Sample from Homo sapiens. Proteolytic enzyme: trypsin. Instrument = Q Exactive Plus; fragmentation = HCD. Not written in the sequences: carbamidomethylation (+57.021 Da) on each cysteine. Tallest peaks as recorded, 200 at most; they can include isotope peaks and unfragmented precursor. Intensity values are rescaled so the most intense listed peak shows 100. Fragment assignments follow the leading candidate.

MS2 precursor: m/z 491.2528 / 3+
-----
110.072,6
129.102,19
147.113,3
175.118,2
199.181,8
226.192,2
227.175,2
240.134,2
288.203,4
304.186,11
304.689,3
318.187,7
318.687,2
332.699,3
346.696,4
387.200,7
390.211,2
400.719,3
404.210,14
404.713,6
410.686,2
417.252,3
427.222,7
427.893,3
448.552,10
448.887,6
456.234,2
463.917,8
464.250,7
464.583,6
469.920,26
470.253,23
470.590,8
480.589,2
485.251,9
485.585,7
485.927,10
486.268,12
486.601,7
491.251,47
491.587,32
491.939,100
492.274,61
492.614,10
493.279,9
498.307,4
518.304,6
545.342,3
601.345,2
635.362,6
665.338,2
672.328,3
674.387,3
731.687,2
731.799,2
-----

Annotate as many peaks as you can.
y1 = 147.113 | y3 = 417.252 | y4 = 518.304 | y5 = 665.338 | b2 = 227.175 | b4 = 498.307 | b5 = 635.362 | b5 2+ = 318.187 | b6 2+ = 346.696 | b7 2+ = 404.210 | y1-H2O = 129.102 | y5-CH4SO = 601.345 | y7-NH3 2+ = 410.686 | a2 = 199.181 | prec-CH4SO 3+ = 469.920 | prec-H2O 3+ = 485.251 | prec 3+ = 491.251 | imm H = 110.072 | b5 2+ 13C = 318.687 | b7 2+ 13C = 404.713 | prec-CH4SO 3+ 13C = 470.253 | prec-CH4SO 3+ 13C2 = 470.590 | prec-H2O 3+ 13C = 485.585 | prec 3+ 13C = 491.587

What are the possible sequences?
IIRDHGDM[Oxidation]TNRK, probability 0.99

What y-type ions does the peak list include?
y1, y3, y4 and y5.

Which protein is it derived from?
Pre-mRNA-processing-splicing factor 8 (PRPF8, Q6P2Q9), residues 69 to 80.

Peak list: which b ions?
b2, b4, b5, b6 and b7.